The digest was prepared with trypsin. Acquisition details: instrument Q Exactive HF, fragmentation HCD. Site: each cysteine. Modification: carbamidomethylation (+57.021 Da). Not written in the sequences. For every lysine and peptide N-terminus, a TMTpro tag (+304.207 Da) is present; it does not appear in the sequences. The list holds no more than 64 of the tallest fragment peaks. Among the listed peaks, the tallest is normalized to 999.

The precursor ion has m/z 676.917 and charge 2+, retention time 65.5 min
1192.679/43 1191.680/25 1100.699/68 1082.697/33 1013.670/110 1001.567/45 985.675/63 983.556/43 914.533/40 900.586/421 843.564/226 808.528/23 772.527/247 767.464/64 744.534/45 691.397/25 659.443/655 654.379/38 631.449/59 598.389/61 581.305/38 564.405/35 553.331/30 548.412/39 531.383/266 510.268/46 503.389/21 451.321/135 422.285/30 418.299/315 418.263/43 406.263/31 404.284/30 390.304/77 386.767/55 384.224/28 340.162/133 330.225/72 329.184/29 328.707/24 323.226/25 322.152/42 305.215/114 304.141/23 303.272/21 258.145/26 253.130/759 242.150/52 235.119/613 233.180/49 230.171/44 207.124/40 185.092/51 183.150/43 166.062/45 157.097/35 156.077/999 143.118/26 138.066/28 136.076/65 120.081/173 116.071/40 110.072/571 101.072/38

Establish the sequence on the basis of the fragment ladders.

Neutral precursor mass: 1351.819 Da, from m/z 676.917 at charge 2+.

Stepping through the y ions from the C-terminus, beginning from water plus a proton (19.018):
y1 156.077: +137.059 = H
y2 253.130: +97.053 = P
y3 340.162: +87.032 = S
y5 510.268: +170.106 = tentatively A + V, or G + L/I, order unknown
y6 581.305: +71.037 = A
The last y ion falls 771.52 short of MH+, which corresponds to an open gap

The b ladder begins at 1.007 (a proton) and is read from the N-terminus:
b1 418.299: +417.292 = L/I with the terminal +304.21
b2 531.383: +113.084 = L/I
b3 659.443: +128.060 = Q
b4 772.527: +113.084 = L/I
b5 843.564: +71.037 = A
b6 900.586: +57.022 = G
b7 1013.670: +113.084 = L/I
b8 1100.699: +87.029 = S
Final b -> MH+ less water: 234.12 = tentatively A + Y, or F + S, or H + P, order unknown

The match is the peptide LLQIAGISPH. Its calculated mass is 1351.815 Da. Note that the steps do not separate L from I.

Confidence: 99%
Annotated peaks:
156.077,y1
253.130,y2
340.162,y3
510.268,y5
581.305,y6
418.299,b1
531.383,b2
659.443,b3
772.527,b4
843.564,b5
900.586,b6
1013.670,b7
1100.699,b8
138.066,y1-H2O
235.119,y2-H2O
322.152,y3-H2O
1082.697,b8-H2O
390.304,a1
503.389,a2
631.449,a3
744.534,a4
985.675,a7
157.097,int(SP-CO)
185.092,int(SP)
242.150,int(LQ)
258.145,int(GIS)
329.184,int(AGIS)
101.072,Imm-Q
110.072,Imm-H
305.215,whole tag